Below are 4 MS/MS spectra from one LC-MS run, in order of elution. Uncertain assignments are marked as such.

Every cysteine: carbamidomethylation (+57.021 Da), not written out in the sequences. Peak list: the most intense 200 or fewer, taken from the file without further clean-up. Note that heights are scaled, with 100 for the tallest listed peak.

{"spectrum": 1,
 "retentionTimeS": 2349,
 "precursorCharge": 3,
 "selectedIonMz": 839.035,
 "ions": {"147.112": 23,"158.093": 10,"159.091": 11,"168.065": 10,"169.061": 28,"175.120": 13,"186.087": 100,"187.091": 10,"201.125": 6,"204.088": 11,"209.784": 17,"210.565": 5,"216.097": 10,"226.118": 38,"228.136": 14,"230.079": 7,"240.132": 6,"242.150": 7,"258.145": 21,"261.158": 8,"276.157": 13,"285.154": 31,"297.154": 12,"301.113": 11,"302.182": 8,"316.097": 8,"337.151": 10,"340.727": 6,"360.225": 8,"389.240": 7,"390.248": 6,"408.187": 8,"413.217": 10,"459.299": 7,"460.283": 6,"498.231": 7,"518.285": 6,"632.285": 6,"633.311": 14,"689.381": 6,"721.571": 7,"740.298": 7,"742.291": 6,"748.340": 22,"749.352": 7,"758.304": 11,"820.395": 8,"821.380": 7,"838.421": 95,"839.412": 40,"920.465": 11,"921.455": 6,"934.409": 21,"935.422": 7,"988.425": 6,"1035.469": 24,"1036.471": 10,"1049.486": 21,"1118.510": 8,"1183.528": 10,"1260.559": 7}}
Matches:
#1 GQVQPQASNMEYM[Oxidation]TWDDELEK, probability 45%
#2 GQVQPQASNM[Oxidation]EYMTWDDELEK, probability 40%
Precursor neutral mass: 2514.083 Da
Annotated peaks, taking the likeliest candidate:
147.112: y1
158.093: a2
159.091: immonium W
169.061: b2-NH3
186.087: b2
187.091: b2 isotope
226.118: QP internal
228.136: QV internal
258.145: y2-H2O
276.157: y2
285.154: b3
297.154: PQA internal
389.240: y3
413.217: b4
498.231: PQASN internal
518.285: y4
633.311: y5
748.340: y6
934.409: y7
1035.469: y8
1036.471: y8 isotope
1118.510: y9-CH4SO

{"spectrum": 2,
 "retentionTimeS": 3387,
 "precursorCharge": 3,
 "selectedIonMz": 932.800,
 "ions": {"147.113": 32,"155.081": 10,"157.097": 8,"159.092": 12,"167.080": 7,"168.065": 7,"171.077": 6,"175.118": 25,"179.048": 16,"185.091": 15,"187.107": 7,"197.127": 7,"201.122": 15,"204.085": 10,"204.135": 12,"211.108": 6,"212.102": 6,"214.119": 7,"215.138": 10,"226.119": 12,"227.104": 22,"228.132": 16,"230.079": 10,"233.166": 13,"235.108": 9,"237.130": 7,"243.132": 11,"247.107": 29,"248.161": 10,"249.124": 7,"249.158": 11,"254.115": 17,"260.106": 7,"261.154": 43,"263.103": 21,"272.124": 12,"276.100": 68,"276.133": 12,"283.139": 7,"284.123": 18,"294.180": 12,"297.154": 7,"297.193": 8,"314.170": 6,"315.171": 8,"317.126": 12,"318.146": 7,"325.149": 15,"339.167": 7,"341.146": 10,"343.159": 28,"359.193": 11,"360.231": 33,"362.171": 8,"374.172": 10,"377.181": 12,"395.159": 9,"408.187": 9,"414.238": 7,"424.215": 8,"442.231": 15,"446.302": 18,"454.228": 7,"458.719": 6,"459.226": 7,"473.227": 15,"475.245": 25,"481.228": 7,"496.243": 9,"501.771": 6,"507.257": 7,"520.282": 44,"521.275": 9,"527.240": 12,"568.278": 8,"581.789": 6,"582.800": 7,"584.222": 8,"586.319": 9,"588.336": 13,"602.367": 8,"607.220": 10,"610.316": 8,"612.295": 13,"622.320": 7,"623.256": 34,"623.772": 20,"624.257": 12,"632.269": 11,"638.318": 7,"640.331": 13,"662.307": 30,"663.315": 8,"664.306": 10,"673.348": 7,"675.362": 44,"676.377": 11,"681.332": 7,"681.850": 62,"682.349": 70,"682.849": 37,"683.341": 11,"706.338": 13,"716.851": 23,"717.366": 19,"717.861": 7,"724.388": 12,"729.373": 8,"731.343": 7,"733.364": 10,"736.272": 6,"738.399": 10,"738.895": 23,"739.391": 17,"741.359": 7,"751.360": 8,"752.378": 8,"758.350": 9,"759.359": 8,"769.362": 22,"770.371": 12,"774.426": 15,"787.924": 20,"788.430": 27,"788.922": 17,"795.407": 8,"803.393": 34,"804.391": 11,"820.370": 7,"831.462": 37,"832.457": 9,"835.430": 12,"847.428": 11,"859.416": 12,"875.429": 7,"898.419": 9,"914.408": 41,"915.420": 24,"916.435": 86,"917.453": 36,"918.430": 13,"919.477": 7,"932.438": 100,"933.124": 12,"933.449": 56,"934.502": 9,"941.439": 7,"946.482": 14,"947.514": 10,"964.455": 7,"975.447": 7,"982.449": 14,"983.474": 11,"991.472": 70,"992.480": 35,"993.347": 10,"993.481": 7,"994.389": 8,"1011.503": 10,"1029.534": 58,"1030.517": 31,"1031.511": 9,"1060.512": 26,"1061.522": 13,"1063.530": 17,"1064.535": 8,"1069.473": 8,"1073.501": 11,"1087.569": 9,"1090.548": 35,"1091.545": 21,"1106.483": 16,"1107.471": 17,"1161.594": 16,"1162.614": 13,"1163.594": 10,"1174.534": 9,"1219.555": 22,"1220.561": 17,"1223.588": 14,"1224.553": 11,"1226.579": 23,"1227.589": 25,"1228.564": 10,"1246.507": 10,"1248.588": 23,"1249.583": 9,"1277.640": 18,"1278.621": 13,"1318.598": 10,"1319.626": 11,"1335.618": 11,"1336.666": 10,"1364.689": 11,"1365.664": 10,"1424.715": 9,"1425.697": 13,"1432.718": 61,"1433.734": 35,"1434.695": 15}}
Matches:
#1 GPEKDIEFIYTAPSSAVCGVSLDVGGK, probability 99%
Chemical formula: C123H194N30O42S; Theoretical neutral mass: 2795.3688 Da; Precursor neutral mass: 2795.378 Da; Order taken from the database: G1-P2, K4-D5, Y10-T11, P13-S15
Annotated peaks:
147.113: y1
155.081: b2
187.107: y2-NH3
204.135: y2
214.119: VGG internal
254.115: PSS-H2O internal
261.154: y3
272.124: PSS internal
284.123: b3
317.126: VCG internal
343.159: APSS internal
360.231: y4
442.231: PSSAV internal
458.719: b8++
475.245: y5
496.243: y10++
527.240: b5
588.336: y6
622.320: b6-H2O
638.318: b11-H2O++
640.331: b6
675.362: y7
716.851: y15++
751.360: b7-H2O
752.378: y16++
769.362: b7
770.371: b7 isotope
774.426: y8
831.462: y9
875.429: y18-H2O++
898.419: b8-H2O
916.435: b8
983.474: b18++
991.472: y10
992.480: y10 isotope
993.481: y10 2nd isotope
1011.503: b9-H2O
1029.534: b9
1090.548: y11
1091.545: y11 isotope
1161.594: y12
1364.689: b12
1432.718: y15
Likely interfering peptide: FDVQFPENNWINPDK (2+), giving b2 263.103, y3 359.193, b3 362.171, y5 586.319, y10 1226.579

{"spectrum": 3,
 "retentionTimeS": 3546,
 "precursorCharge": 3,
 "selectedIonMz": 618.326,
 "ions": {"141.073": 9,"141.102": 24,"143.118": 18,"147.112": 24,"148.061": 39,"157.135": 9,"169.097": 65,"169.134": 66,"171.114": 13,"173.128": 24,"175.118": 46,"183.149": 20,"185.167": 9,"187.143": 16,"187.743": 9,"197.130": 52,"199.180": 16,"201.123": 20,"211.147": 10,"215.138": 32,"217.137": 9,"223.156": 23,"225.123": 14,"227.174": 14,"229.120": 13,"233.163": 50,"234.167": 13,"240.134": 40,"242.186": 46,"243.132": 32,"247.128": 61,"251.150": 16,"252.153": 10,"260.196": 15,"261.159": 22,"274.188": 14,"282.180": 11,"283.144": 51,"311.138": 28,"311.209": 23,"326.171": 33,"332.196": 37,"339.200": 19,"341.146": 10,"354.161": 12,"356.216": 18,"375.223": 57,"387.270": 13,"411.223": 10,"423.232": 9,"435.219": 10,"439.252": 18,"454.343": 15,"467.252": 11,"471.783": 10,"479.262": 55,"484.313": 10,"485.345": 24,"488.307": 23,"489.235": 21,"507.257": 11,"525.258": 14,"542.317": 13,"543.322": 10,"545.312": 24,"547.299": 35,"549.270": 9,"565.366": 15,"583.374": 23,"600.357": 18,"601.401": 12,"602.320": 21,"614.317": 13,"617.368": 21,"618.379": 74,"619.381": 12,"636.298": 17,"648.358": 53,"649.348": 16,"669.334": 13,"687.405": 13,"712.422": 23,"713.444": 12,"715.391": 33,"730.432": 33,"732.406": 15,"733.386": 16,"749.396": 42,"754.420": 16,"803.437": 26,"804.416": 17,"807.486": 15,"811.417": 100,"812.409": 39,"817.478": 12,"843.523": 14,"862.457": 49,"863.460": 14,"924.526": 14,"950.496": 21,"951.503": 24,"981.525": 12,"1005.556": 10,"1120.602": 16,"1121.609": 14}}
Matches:
#1 FLPAAVADSGIYTCIVR, probability 90%
Chemical formula: C84H133N21O24S; Theoretical neutral mass: 1851.9553 Da; Precursor neutral mass: 1851.956 Da; Order taken from the database: F1-L2, P3-S9, G10-I11
Annotated peaks:
175.118: y1
233.163: a2
234.167: a2 isotope
261.159: b2
274.188: y2
387.270: y3
547.299: y4
648.358: y5
811.417: y6
981.525: y8

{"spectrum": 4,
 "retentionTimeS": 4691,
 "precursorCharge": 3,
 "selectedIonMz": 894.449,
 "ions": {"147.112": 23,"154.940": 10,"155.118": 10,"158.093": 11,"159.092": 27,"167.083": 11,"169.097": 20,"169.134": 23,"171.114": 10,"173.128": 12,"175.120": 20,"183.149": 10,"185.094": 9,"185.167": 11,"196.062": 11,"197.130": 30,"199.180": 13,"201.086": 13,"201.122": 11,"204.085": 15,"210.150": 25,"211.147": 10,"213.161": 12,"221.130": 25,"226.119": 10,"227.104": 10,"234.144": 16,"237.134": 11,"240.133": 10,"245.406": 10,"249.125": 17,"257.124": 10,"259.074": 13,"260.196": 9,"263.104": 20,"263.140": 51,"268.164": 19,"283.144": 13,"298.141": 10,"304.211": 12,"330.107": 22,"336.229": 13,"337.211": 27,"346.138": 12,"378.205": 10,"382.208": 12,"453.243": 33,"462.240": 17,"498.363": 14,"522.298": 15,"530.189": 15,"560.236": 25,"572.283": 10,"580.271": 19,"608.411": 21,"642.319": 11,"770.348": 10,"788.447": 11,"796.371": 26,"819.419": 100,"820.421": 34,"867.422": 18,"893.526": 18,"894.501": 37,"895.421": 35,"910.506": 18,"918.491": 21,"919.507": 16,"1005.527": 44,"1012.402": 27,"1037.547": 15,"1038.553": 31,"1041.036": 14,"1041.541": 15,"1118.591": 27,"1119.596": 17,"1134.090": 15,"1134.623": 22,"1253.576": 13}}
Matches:
#1 EM[Oxidation]AEAYLGMPVANAVISVPAEFDLK, probability 90%
Chemical formula: C120H189N27O38S2; Theoretical neutral mass: 2680.3128 Da; Precursor neutral mass: 2680.325 Da; Order taken from the database: E1-M9, P10-V15, P19-E21, F22-D23
Annotated peaks:
147.112: y1
257.124: ANA internal
259.074: b2-H2O
260.196: y2
268.164: PVA internal
298.141: PAE internal
330.107: b3-H2O
382.208: PVAN internal
453.243: PVANA internal
522.298: y4
530.189: b5-H2O
560.236: PAEFD internal
819.419: y7
820.421: y7 isotope
918.491: y8
1005.527: y9
1012.402: b9
1118.591: y10
1119.596: y10 isotope

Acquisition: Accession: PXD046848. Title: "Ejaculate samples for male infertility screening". The sample was prepared from Homo sapiens. Recorded for this sample: material: seminal plasma; clinical group: healthy normozoospermic fertile. Proteins were subjected to digestion with trypsin. Note that the instrument was Q Exactive HF.